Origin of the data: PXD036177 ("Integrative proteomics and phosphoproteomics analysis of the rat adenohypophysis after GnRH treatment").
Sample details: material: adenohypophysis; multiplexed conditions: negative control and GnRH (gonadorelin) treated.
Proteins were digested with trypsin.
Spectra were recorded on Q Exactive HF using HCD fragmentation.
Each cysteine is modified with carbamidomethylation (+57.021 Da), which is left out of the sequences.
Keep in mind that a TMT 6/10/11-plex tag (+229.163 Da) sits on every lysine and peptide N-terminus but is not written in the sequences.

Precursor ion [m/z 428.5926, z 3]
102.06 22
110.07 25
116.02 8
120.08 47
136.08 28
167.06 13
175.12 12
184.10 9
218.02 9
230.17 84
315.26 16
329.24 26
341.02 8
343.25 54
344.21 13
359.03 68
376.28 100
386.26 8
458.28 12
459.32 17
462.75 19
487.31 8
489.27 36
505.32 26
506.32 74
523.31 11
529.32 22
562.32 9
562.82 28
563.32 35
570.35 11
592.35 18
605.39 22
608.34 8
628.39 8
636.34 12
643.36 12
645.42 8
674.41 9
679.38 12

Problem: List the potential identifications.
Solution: LYVSSEK (prob. 99%)

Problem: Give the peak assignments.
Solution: 102.06 immonium E, 136.08 immonium Y, 230.17 cleaved tag, 315.26 a1, 343.25 b1, 376.28 y1, 462.75 y6-NH3^2+, 487.31 y2-H2O, 505.32 y2, 506.32 b2, 592.35 y3, 674.41 b4-H2O, 679.38 y4

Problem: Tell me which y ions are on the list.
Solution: y1, y2, y3 and y4.

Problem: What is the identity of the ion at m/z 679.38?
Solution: The ion at m/z 679.38 is y4, corresponding to the last 4 residues (SSEK), charge 1+.